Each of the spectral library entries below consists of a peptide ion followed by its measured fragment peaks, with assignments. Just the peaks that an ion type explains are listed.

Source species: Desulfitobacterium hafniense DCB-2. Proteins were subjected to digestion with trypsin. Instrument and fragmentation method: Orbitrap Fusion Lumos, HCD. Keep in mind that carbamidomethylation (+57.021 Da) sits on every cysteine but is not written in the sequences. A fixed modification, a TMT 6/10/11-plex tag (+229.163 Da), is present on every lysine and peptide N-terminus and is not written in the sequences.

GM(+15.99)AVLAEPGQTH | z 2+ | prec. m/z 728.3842
101.072	5	Q immonium
110.072	41	H immonium
155.083	6	int. PG
156.078	100	y1
186.089	4	int. GQ
230.172	24	intact tag
239.116	27	y2-H2O
257.127	43	y2
283.143	26	int. PGQ
287.194	7	b1
367.176	4	y3-H2O
368.160	8	y3-NH3
370.232	8	b2-CH4SO
384.191	12	int. PGQT
434.231	7	b2
441.270	28	b3-CH4SO
442.209	6	y4
477.274	5	a3
505.269	19	b3
521.251	10	y5-H2O
522.235	8	y5-NH3
539.262	41	y5
540.340	58	b4-CH4SO
576.343	9	a4
604.338	30	b4
650.295	4	y6-H2O
653.424	62	b5-CH4SO
689.428	4	a5
696.384	7	p-CH4SO^2
717.423	28	b5
724.462	62	b6-CH4SO
788.461	26	b6
853.505	88	b7-CH4SO
889.509	5	a7
917.504	34	b7
950.558	4	b8-CH4SO
1007.580	8	b9-CH4SO
1071.579	4	b9
1135.639	7	b10-CH4SO
ID confidence: 0.99

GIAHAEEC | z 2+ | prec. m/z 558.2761
102.056	3	E immonium
110.072	52	H immonium
133.044	5	C(cam) immonium
173.093	4	int. AE-CO
179.050	24	y1
181.110	2	int. AH-CO
201.088	7	int. AE
209.105	5	int. AH
230.172	9	intact tag
231.099	1	int. EE-CO
241.084	2	int. EE-H2O
259.095	2	int. EE
259.199	1	a1
287.194	7	b1
290.083	16	y2-H2O
304.692	71	b4^2
308.094	2	y2
320.138	2	int. HAE-H2O
330.132	1	int. AEE
338.149	2	int. HAE
340.211	18	b5^2
372.284	10	a2
400.279	23	b2
404.733	17	b6^2
443.322	7	a3
469.254	4	b7^2
471.317	100	b3
580.382	12	a4
608.376	21	b4
645.233	1	y5
651.419	2	a5
679.414	6	b5
780.462	2	a6
808.457	4	b6
ID confidence: 0.99

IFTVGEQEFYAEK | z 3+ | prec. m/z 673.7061
101.072	8	Q immonium
102.056	21	E immonium
120.082	77	F immonium
136.077	58	Y immonium
159.078	11	int. GE-CO
187.073	28	int. GE
230.172	60	intact tag
240.100	28	int. EQ-H2O
258.111	18	int. EQ
315.133	11	int. GEQ
315.262	15	a1
343.258	32	b1
376.279	66	y1
487.314	9	y2-H2O
490.327	27	b2
505.324	74	y2
573.364	14	b3-H2O
576.361	100	y3
591.376	74	b3
662.449	11	a4
690.445	63	b4
739.425	72	y4
747.467	63	b5
848.518	15	a6
876.511	64	b6
886.494	35	y5
976.575	10	a7
1004.569	33	b7
1105.621	10	a8
1133.614	26	b8
1134.616	30	b8 iso1
ID confidence: 0.99